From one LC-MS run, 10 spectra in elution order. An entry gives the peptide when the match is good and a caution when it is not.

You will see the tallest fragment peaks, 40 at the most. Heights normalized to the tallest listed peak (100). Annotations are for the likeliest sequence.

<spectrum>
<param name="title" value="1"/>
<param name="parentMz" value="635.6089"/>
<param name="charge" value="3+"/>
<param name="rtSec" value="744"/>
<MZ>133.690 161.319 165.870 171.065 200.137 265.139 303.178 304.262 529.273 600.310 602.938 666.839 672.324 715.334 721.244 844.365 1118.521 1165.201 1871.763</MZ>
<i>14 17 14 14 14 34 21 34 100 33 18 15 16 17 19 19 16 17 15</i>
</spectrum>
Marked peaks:
303.178  y2 +QR
529.273  y4 +PE
265.139  y4²⁺
600.310  y5 +A
715.334  y6 +D
844.365  y7 +E
200.137  int AK
Top candidate: ETNDDAKGTEEDAPEQR (90%)
Calculated mass: 1903.8032 Da; Precursor mass error: +0.9 ppm; Neutral mass: 1903.805 Da; Order not fixed by the main ion series: E1-E10, P14-E15, Q16-R17

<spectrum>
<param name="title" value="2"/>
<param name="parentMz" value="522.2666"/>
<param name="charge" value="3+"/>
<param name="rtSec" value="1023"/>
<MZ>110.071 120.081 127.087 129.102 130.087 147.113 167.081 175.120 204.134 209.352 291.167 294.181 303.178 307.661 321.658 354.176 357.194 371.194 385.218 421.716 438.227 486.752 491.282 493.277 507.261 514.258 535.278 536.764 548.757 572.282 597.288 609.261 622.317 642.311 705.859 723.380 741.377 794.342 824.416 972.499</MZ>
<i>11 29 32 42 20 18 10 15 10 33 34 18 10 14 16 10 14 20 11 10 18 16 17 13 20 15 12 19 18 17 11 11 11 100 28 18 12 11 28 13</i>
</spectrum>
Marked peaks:
175.120  y1 +R
438.227  y9²⁺
972.499  y10 +P
486.752  y10²⁺
535.278  y11²⁺ +P
110.071  imm H
Top candidate: GGNAVPPPPPGGHPASR (90%)
Calculated mass: 1563.7906 Da; Precursor mass error: -8.1 ppm; Neutral mass: 1563.778 Da; Order not fixed by the main ion series: G1-P6, P9-S16

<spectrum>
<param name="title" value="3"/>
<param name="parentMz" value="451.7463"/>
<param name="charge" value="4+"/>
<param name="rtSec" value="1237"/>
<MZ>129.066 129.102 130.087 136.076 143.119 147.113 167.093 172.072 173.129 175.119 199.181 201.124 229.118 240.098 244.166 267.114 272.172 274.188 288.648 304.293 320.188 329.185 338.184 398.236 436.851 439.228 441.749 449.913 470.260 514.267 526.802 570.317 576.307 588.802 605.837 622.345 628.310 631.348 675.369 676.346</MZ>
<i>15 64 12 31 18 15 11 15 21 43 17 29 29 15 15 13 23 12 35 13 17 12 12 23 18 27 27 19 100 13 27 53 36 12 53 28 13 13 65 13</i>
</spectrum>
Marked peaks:
175.119  y1 +R
272.172  y2 +P
320.188  y6²⁺
398.236  y8²⁺ +GV
441.749  y9²⁺ +S
470.260  y10²⁺ +G
526.802  y11²⁺ +L
570.317  y12²⁺ +S
605.837  y13²⁺ +A
449.913  y14³⁺ +H
622.345  y6-NH3
240.098  b2-NH3
439.228  b4-H2O
288.648  b5-H2O²⁺
173.129  int SI-CO
201.124  int SI
329.185  int QSI
338.184  int SIH
Top candidate: QQSIHASLGSGVGGPRPR (99%)
Calculated mass: 1802.9500 Da; Precursor mass error: +3.4 ppm; Neutral mass: 1802.956 Da; Order not fixed by the main ion series: Q1-I4, G11-V12, G13-R16

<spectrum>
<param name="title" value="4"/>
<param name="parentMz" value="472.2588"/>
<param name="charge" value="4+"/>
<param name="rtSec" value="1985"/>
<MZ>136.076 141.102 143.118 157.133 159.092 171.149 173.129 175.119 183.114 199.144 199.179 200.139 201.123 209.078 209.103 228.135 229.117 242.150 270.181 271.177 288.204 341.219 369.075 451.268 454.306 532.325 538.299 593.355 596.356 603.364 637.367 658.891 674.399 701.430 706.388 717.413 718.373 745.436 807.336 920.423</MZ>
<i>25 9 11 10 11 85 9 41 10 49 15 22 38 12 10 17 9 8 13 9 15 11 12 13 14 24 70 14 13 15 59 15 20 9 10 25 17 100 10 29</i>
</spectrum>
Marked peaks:
175.119  y1 +R
288.204  y2 +L
451.268  y3 +Y
538.299  y4 +S
637.367  y5 +V
199.144  b2 +VV
271.177  y2-NH3
171.149  a2
201.123  int DI-CO
229.117  int DI
242.150  int LAG
136.076  imm Y
Top candidate: VVLAGHSTGAQDIVSYLR (90%)
Calculated mass: 1885.0058 Da; Precursor mass error: +0.2 ppm; Neutral mass: 1885.006 Da; Order not fixed by the main ion series: L3-I13
Looks chimeric with: VVAAAPLFR, 2+, precursor 472.29. Ions: b3 270.181, b4 341.219, y4 532.325, y5 603.364, y6 674.399, y7 745.436

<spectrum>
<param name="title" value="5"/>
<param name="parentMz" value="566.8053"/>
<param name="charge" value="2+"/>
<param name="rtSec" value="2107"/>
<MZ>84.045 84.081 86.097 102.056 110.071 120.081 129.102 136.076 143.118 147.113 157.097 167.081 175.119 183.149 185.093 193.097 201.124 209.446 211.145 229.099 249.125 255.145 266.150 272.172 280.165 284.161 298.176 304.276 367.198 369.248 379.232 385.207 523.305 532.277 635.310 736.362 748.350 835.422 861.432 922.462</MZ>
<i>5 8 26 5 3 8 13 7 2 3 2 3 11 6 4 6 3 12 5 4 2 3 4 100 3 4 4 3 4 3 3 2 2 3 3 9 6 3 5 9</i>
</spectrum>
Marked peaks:
175.119  y1 +R
272.172  y2 +P
635.310  y5 +FTD
736.362  y6 +T
835.422  y7 +V
922.462  y8 +S
211.145  b2 +LP
298.176  b3 +S
861.432  b8
255.145  y2-NH3
280.165  b3-H2O
379.232  b4-H2O
183.149  a2
157.097  int PS-CO
167.081  int PS-H2O
185.093  int PS
201.124  int VT
249.125  int TF
266.150  int PSV-H2O
284.161  int PSV
385.207  int PSVT
532.277  int PSVTF
86.097  imm L/I
120.081  imm F
Top candidate: LPSVTFTDPR (50%); else IPSVTFTDPR (50%)
Neutral mass: 1131.596 Da

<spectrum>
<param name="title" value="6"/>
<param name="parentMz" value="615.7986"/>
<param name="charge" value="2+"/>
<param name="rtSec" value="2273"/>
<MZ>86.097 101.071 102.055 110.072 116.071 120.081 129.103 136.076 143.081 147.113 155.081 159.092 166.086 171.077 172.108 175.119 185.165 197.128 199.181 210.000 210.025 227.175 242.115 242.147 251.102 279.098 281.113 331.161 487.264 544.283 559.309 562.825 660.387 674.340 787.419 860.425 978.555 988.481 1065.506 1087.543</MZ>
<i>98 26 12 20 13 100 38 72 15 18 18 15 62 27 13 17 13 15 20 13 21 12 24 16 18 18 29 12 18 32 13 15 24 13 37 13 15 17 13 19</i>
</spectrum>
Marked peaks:
166.086  y1 +F
281.113  y2 +D
559.309  b5
787.419  b7 +ID
1065.506  b9 +YD
251.102  int DY-CO
279.098  int DY
86.097  imm L/I
102.055  imm E
120.081  imm F
136.076  imm Y
Top candidate: KLESTIDYDF (90%)
Calculated mass: 1229.5816 Da; Precursor mass error: +0.9 ppm; Neutral mass: 1229.583 Da; Order not fixed by the main ion series: K1-T5, I6-D7

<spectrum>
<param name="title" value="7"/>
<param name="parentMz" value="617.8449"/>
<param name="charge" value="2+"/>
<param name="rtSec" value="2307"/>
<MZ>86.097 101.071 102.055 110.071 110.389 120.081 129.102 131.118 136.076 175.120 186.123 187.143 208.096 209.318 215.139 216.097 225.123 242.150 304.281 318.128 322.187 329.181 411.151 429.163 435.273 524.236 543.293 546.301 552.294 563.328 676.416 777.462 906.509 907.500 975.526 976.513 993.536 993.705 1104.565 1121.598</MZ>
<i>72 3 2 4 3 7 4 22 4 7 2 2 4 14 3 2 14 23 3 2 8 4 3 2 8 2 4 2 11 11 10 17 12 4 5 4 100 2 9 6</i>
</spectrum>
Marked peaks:
175.120  y1 +R
322.187  y2 +F
435.273  y3 +L
563.328  y4 +Q
676.416  y5 +L
777.462  y6 +T
906.509  y7 +E
993.536  y8 +S
1121.598  y9 +Q
242.150  b2 +IQ
329.181  b3 +S
546.301  y4-NH3
975.526  y8-H2O
976.513  y8-NH3
1104.565  y9-NH3
552.294  y9-H2O²⁺
225.123  b2-NH3
187.143  int TL-CO
215.139  int TL
216.097  int QS
318.128  int SET
86.097  imm L/I
101.071  imm Q
102.055  imm E
120.081  imm F
Top candidate: IQSETLQLFR (99%)
Calculated mass: 1233.6717 Da; Precursor mass error: +2.8 ppm; Neutral mass: 1233.675 Da; Order not fixed by the main ion series: none

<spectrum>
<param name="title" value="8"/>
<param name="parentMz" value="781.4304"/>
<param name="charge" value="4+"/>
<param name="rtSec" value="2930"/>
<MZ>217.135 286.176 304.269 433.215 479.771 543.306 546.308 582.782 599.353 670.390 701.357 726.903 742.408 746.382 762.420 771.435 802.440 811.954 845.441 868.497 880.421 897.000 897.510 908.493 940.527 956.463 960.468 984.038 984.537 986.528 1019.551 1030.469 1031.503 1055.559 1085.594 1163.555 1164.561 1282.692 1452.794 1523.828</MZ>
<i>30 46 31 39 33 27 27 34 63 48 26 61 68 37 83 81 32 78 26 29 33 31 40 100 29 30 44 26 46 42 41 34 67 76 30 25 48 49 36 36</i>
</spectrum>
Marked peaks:
599.353  y5
670.390  y6 +A
771.435  y7 +T
908.493  y8 +H
1055.559  y9 +F
1282.692  y11 +NL
1452.794  y13 +GI
726.903  y13²⁺
1523.828  y14 +A
762.420  y14²⁺
811.954  y15²⁺ +V
868.497  y16²⁺ +L
897.000  y17²⁺ +G
940.527  y18²⁺ +S
984.038  y19²⁺ +S
1019.551  y20²⁺ +A
286.176  b3 +TAI
742.408  b7
986.528  b9 +PF
1085.594  b10 +V
543.306  b10²⁺
984.537  y19²⁺ isotope
Top candidate: TAIVDKNPFVASSGLVAGINLFHTAPEVVR (99%)
Calculated mass: 3121.6924 Da; Precursor mass error: +0.0 ppm; Neutral mass: 3121.692 Da; Order not fixed by the main ion series: T1-I3, V4-N7, P8-F9, G18-I19, N20-L21, P26-R30

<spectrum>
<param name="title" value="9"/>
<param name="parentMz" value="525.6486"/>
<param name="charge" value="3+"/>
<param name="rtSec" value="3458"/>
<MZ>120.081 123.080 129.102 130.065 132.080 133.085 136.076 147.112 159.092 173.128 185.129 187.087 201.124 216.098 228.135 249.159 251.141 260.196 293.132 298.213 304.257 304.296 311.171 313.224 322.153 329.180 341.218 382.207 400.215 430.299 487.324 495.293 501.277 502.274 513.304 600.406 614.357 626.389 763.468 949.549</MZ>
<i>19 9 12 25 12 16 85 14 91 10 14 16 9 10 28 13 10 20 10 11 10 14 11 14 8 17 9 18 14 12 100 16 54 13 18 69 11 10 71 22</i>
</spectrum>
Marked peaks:
147.112  y1 +K
260.196  y2 +L
430.299  y4 +GL
487.324  y5 +G
600.406  y6 +I
763.468  y7 +Y
949.549  y8 +W
201.124  b2 +LS
329.180  b3 +Q
513.304  b5 +LA
626.389  b6 +L
129.102  y1-H2O
311.171  b3-H2O
495.293  b5-H2O
173.128  a2
185.129  int LA
216.098  int SQ
228.135  int IGG
298.213  int LAL
341.218  int IGGL
400.215  int SQLA
136.076  imm Y
159.092  imm W
Top candidate: LSQLALWYIGGLLK (99%)
Calculated mass: 1573.9232 Da; Precursor mass error: +0.5 ppm; Neutral mass: 1573.924 Da; Order not fixed by the main ion series: L1-S2, L4-A5, G11-L12

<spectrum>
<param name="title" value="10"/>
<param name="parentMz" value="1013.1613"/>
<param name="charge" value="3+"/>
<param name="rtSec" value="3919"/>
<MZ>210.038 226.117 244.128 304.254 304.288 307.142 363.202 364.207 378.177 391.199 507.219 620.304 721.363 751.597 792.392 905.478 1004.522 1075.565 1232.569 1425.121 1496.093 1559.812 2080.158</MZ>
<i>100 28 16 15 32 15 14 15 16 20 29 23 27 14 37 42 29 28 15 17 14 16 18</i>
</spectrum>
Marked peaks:
307.142  y2 +C[+57.0215]K
378.177  y3 +A
507.219  y4 +E
620.304  y5 +L
721.363  y6 +T
792.392  y7 +A
905.478  y8 +I
1075.565  y10 +AV
244.128  b3 +GSV
391.199  b4 +F
1232.569  b13
226.117  b3-H2O
363.202  a4
Top candidate: GSVFPASSESPVSTAATDAAEAVIATLEAC[+57.0215]K (90%)
Calculated mass: 3036.4598 Da; Precursor mass error: +0.8 ppm; Neutral mass: 3036.462 Da; Order not fixed by the main ion series: G1-V3, P5-S13, T14-E21, A22-V23, C30-K31

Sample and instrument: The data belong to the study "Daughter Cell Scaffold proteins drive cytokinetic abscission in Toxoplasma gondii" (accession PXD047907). In terms of species, the sample is from Toxoplasma gondii GT1. Tachyzoite lysates immunoprecipitated with anti-HA (Protein A beads); inputs urea/trypsin digested, IPs digested with iST kit (Trypsin/LysC); nanoLC C18 90 min gradient on Q Exactive HF, DDA top20 HCD. Sample details: material: tachyzoites. Proteins were cut into peptides with trypsin.